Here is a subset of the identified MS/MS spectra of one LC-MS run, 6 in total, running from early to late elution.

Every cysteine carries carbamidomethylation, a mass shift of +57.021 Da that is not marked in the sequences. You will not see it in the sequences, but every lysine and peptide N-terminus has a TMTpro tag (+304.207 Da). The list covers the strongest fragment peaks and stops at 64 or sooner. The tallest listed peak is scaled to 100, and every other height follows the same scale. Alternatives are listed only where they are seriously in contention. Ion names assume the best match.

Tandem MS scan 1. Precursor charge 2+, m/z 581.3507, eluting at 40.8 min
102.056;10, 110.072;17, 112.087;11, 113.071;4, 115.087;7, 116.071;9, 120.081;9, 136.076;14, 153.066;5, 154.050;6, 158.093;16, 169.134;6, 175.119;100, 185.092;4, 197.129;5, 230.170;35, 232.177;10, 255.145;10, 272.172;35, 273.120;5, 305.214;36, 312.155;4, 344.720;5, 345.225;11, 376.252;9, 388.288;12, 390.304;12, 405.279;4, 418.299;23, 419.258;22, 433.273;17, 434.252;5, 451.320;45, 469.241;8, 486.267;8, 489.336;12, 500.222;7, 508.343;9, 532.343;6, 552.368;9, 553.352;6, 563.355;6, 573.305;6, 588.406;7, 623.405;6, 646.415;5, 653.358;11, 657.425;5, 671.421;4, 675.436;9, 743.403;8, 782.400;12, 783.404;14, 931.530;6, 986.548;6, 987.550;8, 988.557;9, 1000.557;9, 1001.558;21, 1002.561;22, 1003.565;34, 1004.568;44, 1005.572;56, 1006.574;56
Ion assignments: 175.119 is y1 +R; 486.267 is y4 +PVD; 573.305 is y5 +S; 743.403 is y7 +AV; 418.299 is b1 +I; 489.336 is b2 +A; 588.406 is b3 +V; 675.436 is b4 +S; 158.093 is y1-NH3; 273.120 is y2-NH3; 469.241 is y4-NH3; 657.425 is b4-H2O; 390.304 is a1; 312.155 is internal PVD; 112.087 is imm(R-NH3); 305.214 is intact tag
Sequence: IAVSPVDR picked at isotope +1
Posterior probability: 99%

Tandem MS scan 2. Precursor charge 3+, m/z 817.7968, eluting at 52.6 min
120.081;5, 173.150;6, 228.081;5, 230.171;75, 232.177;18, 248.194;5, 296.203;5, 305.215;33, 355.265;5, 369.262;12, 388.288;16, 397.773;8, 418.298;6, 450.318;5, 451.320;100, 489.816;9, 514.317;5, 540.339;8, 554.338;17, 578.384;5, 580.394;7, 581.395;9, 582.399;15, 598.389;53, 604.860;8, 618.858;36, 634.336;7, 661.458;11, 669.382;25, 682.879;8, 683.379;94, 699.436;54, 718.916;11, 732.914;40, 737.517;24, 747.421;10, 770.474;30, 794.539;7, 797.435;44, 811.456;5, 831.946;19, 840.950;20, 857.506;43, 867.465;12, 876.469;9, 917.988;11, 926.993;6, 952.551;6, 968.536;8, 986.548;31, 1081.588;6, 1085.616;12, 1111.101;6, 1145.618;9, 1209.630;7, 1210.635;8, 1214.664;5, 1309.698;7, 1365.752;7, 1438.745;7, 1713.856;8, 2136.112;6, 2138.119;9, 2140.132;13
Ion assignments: 451.320 is y1 +K; 598.389 is y2 +F; 699.436 is y3 +T; 770.474 is y4 +A; 857.506 is y5 +S; 986.548 is y6 +E; 1085.616 is y7 +V; 1214.664 is y8 +E; 1713.856 is y13; 737.517 is b1 +K; 369.262 is b1++; 794.539 is b2 +G; 397.773 is b2++; 489.816 is b4++ +PS; 554.338 is b5++ +E; 618.858 is b6++ +E; 1365.752 is b7 +E; 683.379 is b7++; 732.914 is b8++ +V; 797.435 is b9++ +E; 840.950 is b10++ +S; 876.469 is b11++ +A; 926.993 is b12++ +T; 968.536 is y6-H2O; 831.946 is b10-H2O++; 867.465 is b11-H2O++; 917.988 is b12-H2O++; 811.456 is parent-H2O+++; 120.081 is imm(F); 305.215 is intact tag
Sequence: KGPSEEEVESATFK picked at isotope +1
Posterior probability: 99%

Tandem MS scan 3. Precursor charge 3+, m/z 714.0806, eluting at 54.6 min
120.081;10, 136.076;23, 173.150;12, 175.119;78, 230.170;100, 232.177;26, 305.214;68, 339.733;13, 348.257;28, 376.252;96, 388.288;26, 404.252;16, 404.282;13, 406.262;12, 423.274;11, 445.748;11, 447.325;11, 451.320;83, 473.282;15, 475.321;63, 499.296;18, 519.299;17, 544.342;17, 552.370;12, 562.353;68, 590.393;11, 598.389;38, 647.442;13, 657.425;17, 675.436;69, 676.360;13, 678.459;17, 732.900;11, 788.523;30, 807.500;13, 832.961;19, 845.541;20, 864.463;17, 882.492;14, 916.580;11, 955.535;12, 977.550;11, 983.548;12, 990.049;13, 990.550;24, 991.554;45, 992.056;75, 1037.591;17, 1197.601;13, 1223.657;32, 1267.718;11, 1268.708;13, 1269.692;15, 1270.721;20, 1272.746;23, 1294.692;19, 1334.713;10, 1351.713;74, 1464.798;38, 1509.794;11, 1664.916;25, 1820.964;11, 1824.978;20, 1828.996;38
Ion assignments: 175.119 is y1 +R; 678.459 is y3 +AK; 339.733 is y3++; 807.500 is y4 +E; 404.252 is y4++; 1037.591 is y6 +TE; 519.299 is y6++; 1223.657 is y8 +GE; 1294.692 is y9 +A; 1351.713 is y10 +G; 676.360 is y10++; 1464.798 is y11 +L; 732.900 is y11++; 1664.916 is y13 +SL; 832.961 is y13++; 882.492 is y14++ +V; 376.252 is b1 +A; 475.321 is b2 +V; 562.353 is b3 +S; 675.436 is b4 +L; 788.523 is b5 +L; 845.541 is b6 +G; 916.580 is b7 +A; 590.393 is y2-NH3; 544.342 is b3-H2O; 657.425 is b4-H2O; 348.257 is a1; 447.325 is a2; 647.442 is a4; 305.214 is intact tag
Sequence: AVSLLGAGETEEAKR picked at isotope +1
Posterior probability: 99%

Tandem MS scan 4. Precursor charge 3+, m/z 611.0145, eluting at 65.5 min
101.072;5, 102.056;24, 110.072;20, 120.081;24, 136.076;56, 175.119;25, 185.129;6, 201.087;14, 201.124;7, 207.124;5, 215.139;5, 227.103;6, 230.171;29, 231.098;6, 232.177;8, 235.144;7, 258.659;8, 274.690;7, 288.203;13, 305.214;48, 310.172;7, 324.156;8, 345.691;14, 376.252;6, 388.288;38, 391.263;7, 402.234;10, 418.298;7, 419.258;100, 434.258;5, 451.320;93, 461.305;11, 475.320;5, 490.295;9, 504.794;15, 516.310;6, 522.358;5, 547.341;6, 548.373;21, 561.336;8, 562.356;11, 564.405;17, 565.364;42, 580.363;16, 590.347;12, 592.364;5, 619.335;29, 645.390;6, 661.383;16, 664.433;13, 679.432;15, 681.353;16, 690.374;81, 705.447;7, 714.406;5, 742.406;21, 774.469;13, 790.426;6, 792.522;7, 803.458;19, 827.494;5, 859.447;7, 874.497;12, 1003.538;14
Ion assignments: 451.320 is y1 +K; 565.364 is y2 +N; 664.433 is y3 +V; 827.494 is y4 +Y; 419.258 is b1 +N; 490.295 is b2 +A; 619.335 is b3 +E; 690.374 is b4 +A; 803.458 is b5 +L; 874.497 is b6 +A; 1003.538 is b7 +E; 391.263 is a1; 185.129 is internal AL; 201.087 is internal AE; 102.056 is imm(E); 136.076 is imm(Y); 305.214 is intact tag
Sequence: NAEALAEYVNK picked at isotope +1
Posterior probability: 99%

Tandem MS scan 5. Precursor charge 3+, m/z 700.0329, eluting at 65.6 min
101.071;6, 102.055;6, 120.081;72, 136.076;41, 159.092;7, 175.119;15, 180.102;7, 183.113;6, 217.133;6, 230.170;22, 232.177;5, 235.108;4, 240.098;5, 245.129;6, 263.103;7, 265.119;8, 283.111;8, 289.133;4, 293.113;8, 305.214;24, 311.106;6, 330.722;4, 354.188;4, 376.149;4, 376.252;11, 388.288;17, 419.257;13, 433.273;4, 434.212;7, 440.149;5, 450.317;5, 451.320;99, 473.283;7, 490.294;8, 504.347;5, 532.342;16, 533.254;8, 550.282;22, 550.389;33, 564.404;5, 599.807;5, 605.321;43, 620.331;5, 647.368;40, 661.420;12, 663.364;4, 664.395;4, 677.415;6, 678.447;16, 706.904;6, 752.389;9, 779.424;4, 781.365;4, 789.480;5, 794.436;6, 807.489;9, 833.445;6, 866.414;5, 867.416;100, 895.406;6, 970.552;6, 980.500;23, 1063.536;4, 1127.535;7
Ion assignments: 451.320 is y1 +K; 550.389 is y2 +V; 678.447 is y3 +Q; 807.489 is y4 +E; 970.552 is y5 +Y; 376.252 is b1 +A; 490.294 is b2 +N; 605.321 is b3 +D; 752.389 is b4 +F; 867.416 is b5 +D; 980.500 is b6 +L; 1127.535 is b7 +M[Oxidation]; 661.420 is y3-NH3; 789.480 is y4-H2O; 1063.536 is b7-CH4SO; 235.108 is internal DF-CO; 263.103 is internal DF; 265.119 is internal YE-CO; 283.111 is internal M[Oxidation]Y-CO; 293.113 is internal YE; 311.106 is internal M[Oxidation]Y; 440.149 is internal M[Oxidation]YE; 101.071 is imm(Q); 102.055 is imm(E); 120.081 is imm(F); 136.076 is imm(Y); 305.214 is intact tag
Sequence: ANDFDLM[Oxidation]YEQVK picked at isotope +1
Posterior probability: 99%

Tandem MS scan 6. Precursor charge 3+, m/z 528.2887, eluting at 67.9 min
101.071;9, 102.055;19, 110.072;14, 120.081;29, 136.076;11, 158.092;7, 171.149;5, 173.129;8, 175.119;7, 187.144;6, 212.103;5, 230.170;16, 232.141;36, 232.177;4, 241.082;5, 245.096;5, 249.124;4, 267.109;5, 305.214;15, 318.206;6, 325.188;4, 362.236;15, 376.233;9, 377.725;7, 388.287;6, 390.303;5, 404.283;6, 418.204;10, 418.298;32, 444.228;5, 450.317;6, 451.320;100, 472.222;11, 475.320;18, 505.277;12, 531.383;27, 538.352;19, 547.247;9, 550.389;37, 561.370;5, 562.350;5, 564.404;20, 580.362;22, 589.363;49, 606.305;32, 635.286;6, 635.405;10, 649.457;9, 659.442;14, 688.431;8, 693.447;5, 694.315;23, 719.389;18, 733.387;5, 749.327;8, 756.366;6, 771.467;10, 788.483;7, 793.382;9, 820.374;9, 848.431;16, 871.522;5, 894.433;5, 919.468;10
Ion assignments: 175.119 is y1 +R; 232.141 is y2 +G; 418.204 is y4 +AD; 547.247 is y5 +E; 694.315 is y6 +F; 793.382 is y7 +V; 894.433 is y8 +T; 362.236 is b1 +G; 475.320 is b2 +L; 589.363 is b3 +N; 688.431 is b4 +V; 158.092 is y1-NH3; 771.467 is b5-H2O; 871.522 is b6-NH3; 561.370 is a3; 102.055 is imm(E); 120.081 is imm(F); 305.214 is intact tag
Sequence: GLNVTVFEADGR picked at isotope +1
Posterior probability: 99%

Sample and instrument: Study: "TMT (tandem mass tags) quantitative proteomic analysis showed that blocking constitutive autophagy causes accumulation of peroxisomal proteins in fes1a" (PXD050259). Sampled organism(s): Arabidopsis thaliana. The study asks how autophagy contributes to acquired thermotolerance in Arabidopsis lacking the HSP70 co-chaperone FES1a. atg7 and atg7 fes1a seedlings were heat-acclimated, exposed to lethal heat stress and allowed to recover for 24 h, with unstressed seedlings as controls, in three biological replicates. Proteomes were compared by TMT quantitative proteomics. Sample conditions: material: seedlings; medium: MS solid medium. The sample was digested using trypsin. Acquisition details: instrument Q Exactive HF, fragmentation HCD.